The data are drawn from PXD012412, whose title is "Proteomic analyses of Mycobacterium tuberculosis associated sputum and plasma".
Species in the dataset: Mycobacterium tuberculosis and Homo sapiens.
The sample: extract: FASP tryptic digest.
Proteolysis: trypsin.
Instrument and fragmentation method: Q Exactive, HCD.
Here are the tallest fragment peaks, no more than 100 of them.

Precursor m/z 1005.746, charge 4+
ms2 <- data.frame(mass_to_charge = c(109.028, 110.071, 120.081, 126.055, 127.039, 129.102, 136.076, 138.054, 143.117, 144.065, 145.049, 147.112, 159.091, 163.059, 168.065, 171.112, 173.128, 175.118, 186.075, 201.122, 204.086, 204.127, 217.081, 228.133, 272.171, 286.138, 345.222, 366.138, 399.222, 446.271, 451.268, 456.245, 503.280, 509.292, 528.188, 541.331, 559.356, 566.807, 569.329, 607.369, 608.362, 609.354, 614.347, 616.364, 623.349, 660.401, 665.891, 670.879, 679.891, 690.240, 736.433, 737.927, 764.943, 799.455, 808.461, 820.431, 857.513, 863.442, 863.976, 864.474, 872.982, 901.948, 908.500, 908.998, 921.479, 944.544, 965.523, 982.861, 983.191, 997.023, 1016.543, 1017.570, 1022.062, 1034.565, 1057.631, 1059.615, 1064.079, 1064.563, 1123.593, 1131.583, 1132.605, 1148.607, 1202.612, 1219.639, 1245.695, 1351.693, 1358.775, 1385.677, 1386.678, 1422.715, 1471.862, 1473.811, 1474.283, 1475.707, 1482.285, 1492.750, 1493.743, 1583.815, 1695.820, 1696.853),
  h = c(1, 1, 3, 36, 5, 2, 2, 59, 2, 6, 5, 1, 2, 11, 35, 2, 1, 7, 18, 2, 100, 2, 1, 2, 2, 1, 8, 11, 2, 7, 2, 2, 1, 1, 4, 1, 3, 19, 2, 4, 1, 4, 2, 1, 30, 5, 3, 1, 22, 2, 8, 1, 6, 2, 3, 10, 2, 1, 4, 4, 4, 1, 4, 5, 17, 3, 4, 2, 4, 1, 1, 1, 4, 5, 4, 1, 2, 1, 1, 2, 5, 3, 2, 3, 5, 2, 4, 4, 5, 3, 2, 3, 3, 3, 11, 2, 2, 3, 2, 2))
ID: unidentified